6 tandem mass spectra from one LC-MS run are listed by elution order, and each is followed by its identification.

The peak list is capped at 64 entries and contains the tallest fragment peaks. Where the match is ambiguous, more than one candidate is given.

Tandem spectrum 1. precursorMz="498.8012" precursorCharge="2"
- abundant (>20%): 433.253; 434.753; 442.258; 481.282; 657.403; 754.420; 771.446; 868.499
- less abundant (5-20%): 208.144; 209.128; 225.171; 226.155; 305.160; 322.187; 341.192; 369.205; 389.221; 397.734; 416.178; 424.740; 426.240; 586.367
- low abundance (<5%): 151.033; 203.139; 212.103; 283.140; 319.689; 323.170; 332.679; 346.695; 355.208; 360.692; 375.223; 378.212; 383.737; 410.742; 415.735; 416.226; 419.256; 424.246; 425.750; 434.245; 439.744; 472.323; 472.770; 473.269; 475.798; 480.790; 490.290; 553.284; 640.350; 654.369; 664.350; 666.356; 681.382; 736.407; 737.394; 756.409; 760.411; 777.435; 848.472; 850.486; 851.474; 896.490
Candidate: KPNANRIAL
ID confidence: 0.99
Molecular formula: C43H77N15O12
Theoretical neutral mass: 995.5876 Da
Share of listed intensity explained: 73%
Taxon: Homo sapiens
Assignments: 203.139 is y2; 208.144 is b2-H2O; 209.128 is b2-NH3; 212.103 is internal PN; 226.155 is b2; 283.140 is internal PNA; 322.187 is b3-H2O; 323.170 is b3-NH3; 332.679 is b6-NH3++; 341.192 is b6++; 389.221 is b7-NH3++; 397.734 is b7++; 424.246 is b8-H2O++; 424.740 is b8-NH3++; 426.240 is y8-NH3++; 433.253 is b8++; 434.753 is y8++; 472.323 is y4; 490.290 is precursor-NH3++; 553.284 is internal PNANR; 586.367 is y5; 657.403 is y6; 664.350 is b6-NH3; 681.382 is b6; 754.420 is y7-NH3; 771.446 is y7; 777.435 is b7-NH3; 848.472 is b8-NH3; 851.474 is y8-NH3; 868.499 is y8

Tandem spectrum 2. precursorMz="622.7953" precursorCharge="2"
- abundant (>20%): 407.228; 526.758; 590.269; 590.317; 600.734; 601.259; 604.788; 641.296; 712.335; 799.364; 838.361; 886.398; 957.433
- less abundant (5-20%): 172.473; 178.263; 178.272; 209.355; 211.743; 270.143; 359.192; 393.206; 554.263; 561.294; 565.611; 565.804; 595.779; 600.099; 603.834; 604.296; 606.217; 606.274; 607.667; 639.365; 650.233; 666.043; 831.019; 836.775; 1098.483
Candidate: SSIASSASM[Oxidation]PYK
ID confidence: 0.99
Molecular formula: C52H85N13O20S
Theoretical neutral mass: 1243.5755 Da
Share of listed intensity explained: 48%
Taxon: Homo sapiens
Assignments: 270.143 is b3-H2O; 359.192 is b4; 407.228 is y3; 526.758 is y10-H2O++; 554.263 is y4; 604.296 is b7; 641.296 is y5; 712.335 is y6; 799.364 is y7; 838.361 is b9; 886.398 is y8; 957.433 is y9; 1098.483 is b11

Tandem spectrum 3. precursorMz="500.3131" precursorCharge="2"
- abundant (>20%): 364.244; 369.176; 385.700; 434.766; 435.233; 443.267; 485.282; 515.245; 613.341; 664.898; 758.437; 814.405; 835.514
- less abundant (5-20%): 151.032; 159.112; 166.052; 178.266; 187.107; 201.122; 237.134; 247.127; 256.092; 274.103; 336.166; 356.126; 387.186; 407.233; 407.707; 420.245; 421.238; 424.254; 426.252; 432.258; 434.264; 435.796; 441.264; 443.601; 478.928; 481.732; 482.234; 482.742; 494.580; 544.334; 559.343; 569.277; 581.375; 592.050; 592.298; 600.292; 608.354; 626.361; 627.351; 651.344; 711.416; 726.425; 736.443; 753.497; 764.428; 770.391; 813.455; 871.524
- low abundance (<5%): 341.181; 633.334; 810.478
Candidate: KIAQKALDL
ID confidence: 0.85
Molecular formula: C45H82N12O13
Theoretical neutral mass: 998.6124 Da
Share of listed intensity explained: 13%
Taxon: Homo sapiens
Assignments: 247.127 is y2; 424.254 is b4-NH3; 426.252 is b8-NH3++; 434.766 is b8++; 559.343 is y5; 753.497 is b7; 758.437 is y7; 871.524 is y8
Likely interfering peptide: DASLQPRNV [z=2] - 274.103 is b3; 387.186 is b4; 485.282 is y4; 515.245 is b5; 613.341 is y5; 726.425 is y6; 813.455 is y7

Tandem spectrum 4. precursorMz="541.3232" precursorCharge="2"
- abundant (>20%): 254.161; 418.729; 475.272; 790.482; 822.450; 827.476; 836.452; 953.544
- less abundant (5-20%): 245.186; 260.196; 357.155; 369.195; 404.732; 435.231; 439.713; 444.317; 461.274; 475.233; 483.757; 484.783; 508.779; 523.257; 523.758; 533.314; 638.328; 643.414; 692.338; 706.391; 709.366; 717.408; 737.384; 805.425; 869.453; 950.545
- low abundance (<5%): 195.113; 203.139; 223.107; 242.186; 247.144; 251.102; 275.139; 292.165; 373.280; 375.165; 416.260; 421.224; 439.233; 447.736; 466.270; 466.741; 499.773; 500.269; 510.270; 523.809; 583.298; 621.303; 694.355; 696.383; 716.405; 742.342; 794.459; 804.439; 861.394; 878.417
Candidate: KYFAQALKL
ID confidence: 0.99
Molecular formula: C53H84N12O12
Theoretical neutral mass: 1080.6332 Da
Share of listed intensity explained: 36%
Taxon: Homo sapiens
Assignments: 242.186 is y2-H2O; 260.196 is y2; 275.139 is b2-NH3; 292.165 is b2; 373.280 is y3; 421.224 is b3-H2O; 439.233 is b3; 444.317 is y4; 510.270 is b4; 621.303 is b5-NH3; 638.328 is b5; 643.414 is y6; 692.338 is b6-NH3; 709.366 is b6; 790.482 is y7; 794.459 is a7; 804.439 is b7-H2O; 805.425 is b7-NH3; 822.450 is b7; 950.545 is b8; 953.544 is y8

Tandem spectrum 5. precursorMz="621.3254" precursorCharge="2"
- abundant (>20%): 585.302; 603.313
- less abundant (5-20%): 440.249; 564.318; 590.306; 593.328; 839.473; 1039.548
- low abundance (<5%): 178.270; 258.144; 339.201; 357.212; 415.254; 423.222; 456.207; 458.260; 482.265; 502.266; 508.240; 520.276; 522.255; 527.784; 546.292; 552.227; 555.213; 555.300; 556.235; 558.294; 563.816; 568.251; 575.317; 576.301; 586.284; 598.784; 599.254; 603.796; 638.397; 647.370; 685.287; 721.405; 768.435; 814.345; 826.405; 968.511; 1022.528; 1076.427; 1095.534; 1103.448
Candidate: TTAEAFTM[Oxidation]LLK
ID confidence: 0.90
Molecular formula: C55H92N12O18S
Theoretical neutral mass: 1240.6373 Da
Share of listed intensity explained: 11%
Taxon: Homo sapiens
Assignments: 456.207 is b5-H2O; 520.276 is y9++; 768.435 is y6; 839.473 is y7; 968.511 is y8; 1022.528 is y9-NH3; 1039.548 is y9; 1095.534 is b10

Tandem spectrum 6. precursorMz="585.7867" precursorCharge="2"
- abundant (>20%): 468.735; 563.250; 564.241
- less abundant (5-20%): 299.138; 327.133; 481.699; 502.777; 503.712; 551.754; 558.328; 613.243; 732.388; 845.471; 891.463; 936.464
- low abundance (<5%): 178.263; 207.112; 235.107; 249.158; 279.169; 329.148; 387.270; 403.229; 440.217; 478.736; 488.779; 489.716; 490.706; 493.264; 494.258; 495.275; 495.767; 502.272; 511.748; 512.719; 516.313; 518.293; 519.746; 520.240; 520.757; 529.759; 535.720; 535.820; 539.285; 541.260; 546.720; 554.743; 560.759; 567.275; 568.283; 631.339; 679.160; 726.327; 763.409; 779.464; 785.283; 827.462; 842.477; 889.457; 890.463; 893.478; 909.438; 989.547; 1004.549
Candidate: AYPILYM[Oxidation]HF
ID confidence: 0.90
Molecular formula: C58H79N11O13S
Theoretical neutral mass: 1169.5580 Da
Share of listed intensity explained: 35%
Taxon: Homo sapiens
Assignments: 207.112 is a2; 235.107 is b2; 468.735 is y7++; 558.328 is b5; 613.243 is y4; 726.327 is y5; 936.464 is y7
Likely interfering peptide: YYLTDIDRI [z=2] - 327.133 is b2; 403.229 is y3; 440.217 is b3; 516.313 is y4; 631.339 is y5; 732.388 is y6; 845.471 is y7

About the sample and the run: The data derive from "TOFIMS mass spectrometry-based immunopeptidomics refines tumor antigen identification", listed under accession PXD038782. Species: Homo sapiens. HLA class I and II immunoaffinity purification (W6/32, Tü39, L243); peptides analysed in technical replicates on nanoElute-timsTOF Pro in PASEF mode with CID, or on Ultimate 3000-Orbitrap Fusion Lumos with CID/HCD, 90 min gradient. Sample conditions: extract: HLA ligand immunoaffinity purification; method: Orbitrap Fusion Lumos DDA. The analysis was done without digesting the sample with a protease. Fragment ions were generated by CID.